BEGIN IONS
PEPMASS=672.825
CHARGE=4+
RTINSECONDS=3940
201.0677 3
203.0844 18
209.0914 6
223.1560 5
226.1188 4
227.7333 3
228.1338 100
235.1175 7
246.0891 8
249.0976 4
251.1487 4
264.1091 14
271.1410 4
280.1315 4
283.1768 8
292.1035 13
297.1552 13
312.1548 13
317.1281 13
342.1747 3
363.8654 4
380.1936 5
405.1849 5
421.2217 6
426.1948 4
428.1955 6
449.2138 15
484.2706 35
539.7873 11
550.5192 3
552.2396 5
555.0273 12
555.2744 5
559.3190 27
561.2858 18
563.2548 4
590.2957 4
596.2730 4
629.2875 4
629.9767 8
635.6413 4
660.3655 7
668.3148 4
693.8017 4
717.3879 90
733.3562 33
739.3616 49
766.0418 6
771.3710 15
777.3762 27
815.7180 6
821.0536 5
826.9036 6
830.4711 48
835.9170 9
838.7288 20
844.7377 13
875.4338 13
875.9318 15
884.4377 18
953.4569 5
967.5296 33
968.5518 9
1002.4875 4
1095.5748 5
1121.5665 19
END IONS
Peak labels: 228.1338 (b3), 717.3879 (y7), 830.4711 (y8), 484.2706 (y9²⁺), 967.5296 (y9), 559.3190 (y5), 838.7288 (b25³⁺), 449.2138 (internal-PVDH), 844.7377 (y24³⁺), 312.1548 (internal-PVD), 539.7873 (y10-NH3²⁺), 235.1175 (internal-HP), 660.3655 (y6), 821.0536 (y23³⁺), 223.1560 (internal-HI-CO), 426.1948 (internal-NPVD), 1002.4875 (y19²⁺), 251.1487 (internal-HI)
Proposed sequence: GVAM[Oxidation]NPVDHPHGGGNHQHIGTPSTVR (very likely, 85%) / something else (long shot, 15%)
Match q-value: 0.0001 | Precursor neutral mass: 2687.271 Da | Order not fixed by the main ion series: G1-V2, M4-V7, D8-Q17, P22-V25

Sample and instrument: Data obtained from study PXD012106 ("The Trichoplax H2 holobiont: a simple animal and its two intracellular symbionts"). Sample: Trichoplax sp. H2. Sample conditions: material: whole animals. Digest: trypsin. Setup: Q Exactive, HCD.